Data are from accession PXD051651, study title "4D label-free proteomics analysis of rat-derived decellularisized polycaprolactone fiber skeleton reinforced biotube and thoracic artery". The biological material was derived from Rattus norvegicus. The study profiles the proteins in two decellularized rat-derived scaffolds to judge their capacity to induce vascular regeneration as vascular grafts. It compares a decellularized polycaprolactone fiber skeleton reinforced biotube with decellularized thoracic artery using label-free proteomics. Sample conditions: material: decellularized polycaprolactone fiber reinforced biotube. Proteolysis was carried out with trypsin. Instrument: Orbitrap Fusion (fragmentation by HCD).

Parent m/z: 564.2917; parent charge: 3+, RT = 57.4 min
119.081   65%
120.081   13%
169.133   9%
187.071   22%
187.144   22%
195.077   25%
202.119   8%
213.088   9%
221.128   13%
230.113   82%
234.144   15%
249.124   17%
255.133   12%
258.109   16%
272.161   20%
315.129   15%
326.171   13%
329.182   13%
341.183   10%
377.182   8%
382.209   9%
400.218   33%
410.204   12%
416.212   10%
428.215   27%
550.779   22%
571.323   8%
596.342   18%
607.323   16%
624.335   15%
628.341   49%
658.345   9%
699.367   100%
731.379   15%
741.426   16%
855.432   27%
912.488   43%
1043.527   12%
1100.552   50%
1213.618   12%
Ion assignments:
| m/z | ion |
|---|---|
| 234.144 | y2 +SK |
| 571.323 | y5 +SHL |
| 628.341 | y6 +G |
| 741.426 | y7 +L |
| 912.488 | y9 +GN |
| 1043.527 | y10 +M |
| 1100.552 | y11 +G |
| 550.779 | y11++ |
| 607.323 | y12++ +I |
| 731.379 | y14++ +FT |
| 230.113 | b2 +TQ |
| 377.182 | b3 +F |
| 213.088 | b2-NH3 |
| 202.119 | a2 |
| 221.128 | FT-CO internal |
| 249.124 | FT internal |
| 272.161 | TIG internal |
| 120.081 | imm. F |
Candidate: TQFTIGMGNLGSHLSK - almost certain
Chemical formula: C73H119N21O23S; Calculated monoisotopic mass: 1689.8508 Da; Intensity explained: 46%; Backbone bonds with an ion: 10 of 15; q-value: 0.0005